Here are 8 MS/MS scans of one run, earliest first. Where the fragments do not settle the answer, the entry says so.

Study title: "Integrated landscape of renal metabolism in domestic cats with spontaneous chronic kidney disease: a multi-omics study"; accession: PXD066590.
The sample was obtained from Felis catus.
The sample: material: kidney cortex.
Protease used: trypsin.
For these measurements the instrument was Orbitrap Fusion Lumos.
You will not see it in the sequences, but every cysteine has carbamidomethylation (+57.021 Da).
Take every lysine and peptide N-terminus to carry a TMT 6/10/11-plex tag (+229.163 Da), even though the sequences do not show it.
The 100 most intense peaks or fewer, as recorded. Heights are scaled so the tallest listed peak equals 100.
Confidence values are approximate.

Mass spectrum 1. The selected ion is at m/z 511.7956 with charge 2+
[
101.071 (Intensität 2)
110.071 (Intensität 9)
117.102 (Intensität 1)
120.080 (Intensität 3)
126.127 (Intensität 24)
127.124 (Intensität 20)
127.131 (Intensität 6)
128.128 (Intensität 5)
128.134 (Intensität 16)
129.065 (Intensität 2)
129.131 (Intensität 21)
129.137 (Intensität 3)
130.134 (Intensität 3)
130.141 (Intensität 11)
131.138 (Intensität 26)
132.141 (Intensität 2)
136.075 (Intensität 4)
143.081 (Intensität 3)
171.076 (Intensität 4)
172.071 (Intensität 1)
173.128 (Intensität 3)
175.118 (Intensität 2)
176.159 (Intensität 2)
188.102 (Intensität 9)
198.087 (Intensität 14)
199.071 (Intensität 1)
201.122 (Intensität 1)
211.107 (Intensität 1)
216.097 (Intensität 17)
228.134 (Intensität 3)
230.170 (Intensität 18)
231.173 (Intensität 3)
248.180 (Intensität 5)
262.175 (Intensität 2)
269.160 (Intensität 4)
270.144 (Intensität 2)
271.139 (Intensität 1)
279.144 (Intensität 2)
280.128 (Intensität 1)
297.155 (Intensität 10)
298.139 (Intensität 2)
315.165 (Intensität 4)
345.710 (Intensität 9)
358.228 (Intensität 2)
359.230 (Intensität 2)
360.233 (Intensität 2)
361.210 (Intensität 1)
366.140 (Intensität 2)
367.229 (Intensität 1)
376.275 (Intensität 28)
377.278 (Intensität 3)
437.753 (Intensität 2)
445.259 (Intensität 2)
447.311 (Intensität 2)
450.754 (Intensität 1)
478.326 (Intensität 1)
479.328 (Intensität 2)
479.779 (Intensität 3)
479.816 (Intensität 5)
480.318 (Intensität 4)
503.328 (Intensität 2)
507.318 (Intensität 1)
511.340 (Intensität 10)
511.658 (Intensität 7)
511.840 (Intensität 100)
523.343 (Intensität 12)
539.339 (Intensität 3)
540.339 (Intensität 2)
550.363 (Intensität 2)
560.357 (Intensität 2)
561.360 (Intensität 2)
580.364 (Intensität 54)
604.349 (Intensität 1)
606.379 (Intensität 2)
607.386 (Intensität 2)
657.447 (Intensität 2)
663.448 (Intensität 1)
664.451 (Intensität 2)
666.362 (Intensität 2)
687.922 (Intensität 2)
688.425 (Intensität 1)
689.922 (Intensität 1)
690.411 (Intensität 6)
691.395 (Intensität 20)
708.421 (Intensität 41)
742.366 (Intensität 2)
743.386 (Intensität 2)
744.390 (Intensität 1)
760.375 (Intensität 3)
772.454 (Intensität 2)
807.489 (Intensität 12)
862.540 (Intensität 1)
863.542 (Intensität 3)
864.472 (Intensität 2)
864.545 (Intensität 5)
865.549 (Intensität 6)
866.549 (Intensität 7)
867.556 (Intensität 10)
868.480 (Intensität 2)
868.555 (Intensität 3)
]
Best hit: unidentified

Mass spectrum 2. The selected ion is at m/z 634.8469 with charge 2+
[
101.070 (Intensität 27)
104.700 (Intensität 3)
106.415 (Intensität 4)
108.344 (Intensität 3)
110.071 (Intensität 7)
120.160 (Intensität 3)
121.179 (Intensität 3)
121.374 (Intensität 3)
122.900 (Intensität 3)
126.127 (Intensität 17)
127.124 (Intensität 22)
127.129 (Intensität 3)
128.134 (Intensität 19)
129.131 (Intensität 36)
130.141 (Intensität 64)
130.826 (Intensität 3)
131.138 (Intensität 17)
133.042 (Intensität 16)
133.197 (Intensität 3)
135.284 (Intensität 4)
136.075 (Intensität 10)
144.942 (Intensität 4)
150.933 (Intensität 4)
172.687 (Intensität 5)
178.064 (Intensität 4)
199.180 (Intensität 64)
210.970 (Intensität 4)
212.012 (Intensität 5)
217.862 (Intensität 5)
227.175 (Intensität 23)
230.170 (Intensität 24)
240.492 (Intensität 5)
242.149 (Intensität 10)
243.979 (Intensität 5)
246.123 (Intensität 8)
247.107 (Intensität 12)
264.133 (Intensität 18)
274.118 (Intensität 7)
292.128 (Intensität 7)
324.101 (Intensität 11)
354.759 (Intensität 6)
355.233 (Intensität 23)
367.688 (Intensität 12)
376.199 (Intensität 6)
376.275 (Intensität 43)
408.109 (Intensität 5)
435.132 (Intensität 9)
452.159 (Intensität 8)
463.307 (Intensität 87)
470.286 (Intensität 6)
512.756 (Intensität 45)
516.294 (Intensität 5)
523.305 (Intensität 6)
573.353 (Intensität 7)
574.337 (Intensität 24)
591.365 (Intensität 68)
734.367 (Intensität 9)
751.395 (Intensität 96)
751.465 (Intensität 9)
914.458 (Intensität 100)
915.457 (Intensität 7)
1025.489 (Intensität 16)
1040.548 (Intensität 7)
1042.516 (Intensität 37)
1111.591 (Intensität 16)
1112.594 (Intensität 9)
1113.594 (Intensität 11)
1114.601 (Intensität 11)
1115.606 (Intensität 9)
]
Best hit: not identified

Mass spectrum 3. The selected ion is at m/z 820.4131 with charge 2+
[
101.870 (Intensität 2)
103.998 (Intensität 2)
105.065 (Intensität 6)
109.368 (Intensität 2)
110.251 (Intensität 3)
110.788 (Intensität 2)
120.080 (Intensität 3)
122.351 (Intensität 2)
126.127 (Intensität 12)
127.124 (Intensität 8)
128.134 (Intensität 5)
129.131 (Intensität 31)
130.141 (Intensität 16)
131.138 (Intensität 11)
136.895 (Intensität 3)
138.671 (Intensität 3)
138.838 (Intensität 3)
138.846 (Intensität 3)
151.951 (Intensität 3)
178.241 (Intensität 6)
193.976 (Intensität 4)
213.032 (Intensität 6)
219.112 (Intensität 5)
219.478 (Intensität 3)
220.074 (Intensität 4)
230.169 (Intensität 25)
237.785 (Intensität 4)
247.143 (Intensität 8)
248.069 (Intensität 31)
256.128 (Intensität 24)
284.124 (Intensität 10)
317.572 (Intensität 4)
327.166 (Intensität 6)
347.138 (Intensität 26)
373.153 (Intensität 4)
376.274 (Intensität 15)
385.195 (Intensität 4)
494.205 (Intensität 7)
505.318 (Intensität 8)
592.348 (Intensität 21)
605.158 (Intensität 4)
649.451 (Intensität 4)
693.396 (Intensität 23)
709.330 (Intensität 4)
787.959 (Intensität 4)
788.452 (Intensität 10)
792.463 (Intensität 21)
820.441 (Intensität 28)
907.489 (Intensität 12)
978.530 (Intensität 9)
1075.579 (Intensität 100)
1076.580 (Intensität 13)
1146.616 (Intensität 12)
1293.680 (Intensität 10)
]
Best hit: not identified

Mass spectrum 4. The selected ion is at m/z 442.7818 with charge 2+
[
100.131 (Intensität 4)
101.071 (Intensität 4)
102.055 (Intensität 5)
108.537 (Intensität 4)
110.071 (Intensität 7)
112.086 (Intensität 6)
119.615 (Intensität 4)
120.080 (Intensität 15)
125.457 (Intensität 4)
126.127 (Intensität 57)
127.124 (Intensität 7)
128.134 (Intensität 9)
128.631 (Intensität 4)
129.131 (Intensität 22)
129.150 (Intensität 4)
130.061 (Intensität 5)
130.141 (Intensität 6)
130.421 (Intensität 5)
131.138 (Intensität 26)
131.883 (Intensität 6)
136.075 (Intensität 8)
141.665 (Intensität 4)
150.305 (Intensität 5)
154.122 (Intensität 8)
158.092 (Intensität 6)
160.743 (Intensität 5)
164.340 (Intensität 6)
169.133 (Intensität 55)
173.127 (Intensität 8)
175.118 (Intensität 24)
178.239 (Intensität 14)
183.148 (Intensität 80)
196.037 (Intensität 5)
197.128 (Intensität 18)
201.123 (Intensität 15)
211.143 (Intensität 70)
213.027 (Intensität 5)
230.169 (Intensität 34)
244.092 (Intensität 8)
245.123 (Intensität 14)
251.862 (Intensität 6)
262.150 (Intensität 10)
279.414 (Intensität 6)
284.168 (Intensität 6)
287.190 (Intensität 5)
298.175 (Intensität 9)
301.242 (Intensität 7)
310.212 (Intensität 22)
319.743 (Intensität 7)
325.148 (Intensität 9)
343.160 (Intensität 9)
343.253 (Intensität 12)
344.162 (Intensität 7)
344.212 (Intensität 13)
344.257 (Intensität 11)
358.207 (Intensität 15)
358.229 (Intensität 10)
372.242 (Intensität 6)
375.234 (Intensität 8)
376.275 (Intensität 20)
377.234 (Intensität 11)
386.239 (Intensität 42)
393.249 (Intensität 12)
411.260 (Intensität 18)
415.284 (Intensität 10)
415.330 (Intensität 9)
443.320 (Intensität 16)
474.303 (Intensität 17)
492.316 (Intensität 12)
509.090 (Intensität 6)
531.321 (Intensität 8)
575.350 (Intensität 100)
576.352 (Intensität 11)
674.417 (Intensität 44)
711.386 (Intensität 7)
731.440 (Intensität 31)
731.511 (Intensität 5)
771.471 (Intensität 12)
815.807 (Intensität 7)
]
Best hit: none found

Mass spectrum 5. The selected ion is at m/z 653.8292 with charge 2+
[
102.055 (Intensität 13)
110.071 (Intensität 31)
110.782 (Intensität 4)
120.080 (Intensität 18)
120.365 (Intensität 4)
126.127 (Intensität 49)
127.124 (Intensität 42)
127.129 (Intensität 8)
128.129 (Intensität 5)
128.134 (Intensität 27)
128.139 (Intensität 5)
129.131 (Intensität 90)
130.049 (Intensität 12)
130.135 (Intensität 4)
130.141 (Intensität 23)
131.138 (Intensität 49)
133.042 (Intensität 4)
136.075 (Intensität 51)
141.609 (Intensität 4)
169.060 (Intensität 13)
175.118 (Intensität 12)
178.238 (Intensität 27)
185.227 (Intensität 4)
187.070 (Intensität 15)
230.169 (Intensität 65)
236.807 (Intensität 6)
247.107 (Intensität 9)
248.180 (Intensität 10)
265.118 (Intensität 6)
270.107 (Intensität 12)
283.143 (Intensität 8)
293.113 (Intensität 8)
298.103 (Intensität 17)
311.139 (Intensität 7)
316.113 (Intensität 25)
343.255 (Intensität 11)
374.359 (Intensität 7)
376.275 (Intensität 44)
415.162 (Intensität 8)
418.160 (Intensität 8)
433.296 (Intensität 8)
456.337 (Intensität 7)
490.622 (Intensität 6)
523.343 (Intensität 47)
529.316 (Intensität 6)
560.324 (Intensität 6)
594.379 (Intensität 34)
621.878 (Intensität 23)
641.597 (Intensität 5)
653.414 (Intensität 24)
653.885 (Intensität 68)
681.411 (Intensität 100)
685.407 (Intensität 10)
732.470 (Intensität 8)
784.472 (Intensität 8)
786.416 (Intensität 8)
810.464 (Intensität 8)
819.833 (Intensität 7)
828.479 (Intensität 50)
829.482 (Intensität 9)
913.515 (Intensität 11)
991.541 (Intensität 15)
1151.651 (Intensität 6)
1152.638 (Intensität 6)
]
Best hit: unidentified

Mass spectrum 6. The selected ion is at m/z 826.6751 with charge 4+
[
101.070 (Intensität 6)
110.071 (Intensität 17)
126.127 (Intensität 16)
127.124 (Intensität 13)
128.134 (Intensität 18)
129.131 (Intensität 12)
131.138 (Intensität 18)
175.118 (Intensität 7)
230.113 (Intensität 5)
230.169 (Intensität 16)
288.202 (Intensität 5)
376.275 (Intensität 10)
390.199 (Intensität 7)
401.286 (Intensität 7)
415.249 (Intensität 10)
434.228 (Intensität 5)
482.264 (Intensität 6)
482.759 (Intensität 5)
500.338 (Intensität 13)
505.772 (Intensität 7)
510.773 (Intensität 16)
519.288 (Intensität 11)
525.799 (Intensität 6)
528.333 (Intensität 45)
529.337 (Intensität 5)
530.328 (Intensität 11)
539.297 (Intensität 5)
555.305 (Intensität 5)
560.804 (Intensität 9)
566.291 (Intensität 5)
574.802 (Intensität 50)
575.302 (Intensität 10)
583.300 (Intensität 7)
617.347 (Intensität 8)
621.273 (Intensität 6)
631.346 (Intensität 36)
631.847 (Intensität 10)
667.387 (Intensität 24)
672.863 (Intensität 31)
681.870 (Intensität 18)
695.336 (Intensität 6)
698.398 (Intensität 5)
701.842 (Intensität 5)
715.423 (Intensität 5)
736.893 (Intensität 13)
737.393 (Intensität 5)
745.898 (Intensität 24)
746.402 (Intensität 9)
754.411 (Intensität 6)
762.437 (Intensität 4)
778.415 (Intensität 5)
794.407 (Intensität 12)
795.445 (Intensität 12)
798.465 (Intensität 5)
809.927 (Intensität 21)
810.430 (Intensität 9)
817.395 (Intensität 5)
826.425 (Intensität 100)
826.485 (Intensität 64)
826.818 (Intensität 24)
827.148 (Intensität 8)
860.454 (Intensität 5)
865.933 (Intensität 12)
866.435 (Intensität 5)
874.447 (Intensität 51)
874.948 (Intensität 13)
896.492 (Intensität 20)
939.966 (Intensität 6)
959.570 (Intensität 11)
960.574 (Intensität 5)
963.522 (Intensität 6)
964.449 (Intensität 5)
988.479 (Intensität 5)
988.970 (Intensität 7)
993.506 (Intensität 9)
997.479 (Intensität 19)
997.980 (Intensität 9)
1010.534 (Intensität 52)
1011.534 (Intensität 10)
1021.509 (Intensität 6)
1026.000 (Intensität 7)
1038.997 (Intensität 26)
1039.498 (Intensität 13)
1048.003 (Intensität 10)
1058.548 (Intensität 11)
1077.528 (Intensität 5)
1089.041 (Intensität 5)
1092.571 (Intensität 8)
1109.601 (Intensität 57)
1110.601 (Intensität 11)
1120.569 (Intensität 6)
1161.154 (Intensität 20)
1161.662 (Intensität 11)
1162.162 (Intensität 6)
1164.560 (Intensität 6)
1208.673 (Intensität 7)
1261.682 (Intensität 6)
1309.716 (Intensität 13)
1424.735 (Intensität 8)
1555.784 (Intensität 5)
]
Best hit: no peptide assigned
A peptide near this m/z would explain some peaks: GAGIPGQHGQITQQEM[Oxidation]DTVVNTQHEILR, 4+, precursor 826.42. Ions: 175.118: y1, 288.202: y2, 401.286: y3, 415.249: b3, 528.333: b4, 530.328: y4, 667.387: y5, 795.445: y6, 896.492: y7, 1010.534: y8, 1109.601: y9, 1208.673: y10, 1309.716: y11

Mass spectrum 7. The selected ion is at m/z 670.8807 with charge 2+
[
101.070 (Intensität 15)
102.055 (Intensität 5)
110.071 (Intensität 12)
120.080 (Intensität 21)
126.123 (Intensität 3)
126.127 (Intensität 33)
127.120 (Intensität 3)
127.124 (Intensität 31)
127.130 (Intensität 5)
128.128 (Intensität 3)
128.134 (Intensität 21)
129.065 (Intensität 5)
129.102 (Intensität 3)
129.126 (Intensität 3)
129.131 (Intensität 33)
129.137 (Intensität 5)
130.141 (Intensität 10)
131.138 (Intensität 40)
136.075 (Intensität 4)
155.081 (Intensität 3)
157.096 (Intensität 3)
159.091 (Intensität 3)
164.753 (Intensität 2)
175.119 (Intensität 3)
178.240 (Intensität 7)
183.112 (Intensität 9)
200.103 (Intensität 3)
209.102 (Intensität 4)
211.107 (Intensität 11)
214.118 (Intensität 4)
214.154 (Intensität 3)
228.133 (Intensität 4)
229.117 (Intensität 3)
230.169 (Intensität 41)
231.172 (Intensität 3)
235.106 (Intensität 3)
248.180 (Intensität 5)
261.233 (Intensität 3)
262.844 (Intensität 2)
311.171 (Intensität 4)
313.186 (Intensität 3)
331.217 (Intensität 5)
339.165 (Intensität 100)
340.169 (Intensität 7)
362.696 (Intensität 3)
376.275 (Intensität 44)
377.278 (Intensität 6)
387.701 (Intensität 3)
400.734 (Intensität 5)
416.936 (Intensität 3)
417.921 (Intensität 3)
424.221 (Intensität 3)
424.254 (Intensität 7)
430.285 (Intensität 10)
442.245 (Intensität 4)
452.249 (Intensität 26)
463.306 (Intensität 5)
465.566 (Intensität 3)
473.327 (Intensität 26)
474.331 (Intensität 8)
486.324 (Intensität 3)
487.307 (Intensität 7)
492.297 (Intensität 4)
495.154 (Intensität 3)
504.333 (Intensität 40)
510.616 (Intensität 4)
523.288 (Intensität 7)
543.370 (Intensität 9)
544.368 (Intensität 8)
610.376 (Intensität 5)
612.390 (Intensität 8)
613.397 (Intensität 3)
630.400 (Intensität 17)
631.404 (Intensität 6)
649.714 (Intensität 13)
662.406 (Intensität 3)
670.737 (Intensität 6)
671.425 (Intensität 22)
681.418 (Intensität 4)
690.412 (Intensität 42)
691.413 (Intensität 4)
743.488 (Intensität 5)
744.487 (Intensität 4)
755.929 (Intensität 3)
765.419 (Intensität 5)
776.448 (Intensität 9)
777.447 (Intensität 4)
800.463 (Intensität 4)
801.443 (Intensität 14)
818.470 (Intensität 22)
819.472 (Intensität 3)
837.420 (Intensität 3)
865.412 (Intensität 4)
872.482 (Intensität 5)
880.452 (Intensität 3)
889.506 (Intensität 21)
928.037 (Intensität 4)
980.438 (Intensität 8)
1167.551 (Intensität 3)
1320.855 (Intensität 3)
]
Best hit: no confident match

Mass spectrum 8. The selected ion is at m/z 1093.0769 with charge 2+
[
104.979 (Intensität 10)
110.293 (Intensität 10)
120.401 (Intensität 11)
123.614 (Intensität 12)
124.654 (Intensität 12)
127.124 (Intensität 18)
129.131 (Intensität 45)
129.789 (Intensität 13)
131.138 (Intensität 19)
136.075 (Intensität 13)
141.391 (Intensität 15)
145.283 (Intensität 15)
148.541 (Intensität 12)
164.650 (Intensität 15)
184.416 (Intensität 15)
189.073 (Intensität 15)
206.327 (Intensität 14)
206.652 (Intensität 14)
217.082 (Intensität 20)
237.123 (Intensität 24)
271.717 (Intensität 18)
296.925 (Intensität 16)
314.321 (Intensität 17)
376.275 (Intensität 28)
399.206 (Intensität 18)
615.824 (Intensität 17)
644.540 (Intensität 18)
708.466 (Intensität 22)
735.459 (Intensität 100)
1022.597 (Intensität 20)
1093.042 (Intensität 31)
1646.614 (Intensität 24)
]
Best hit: none found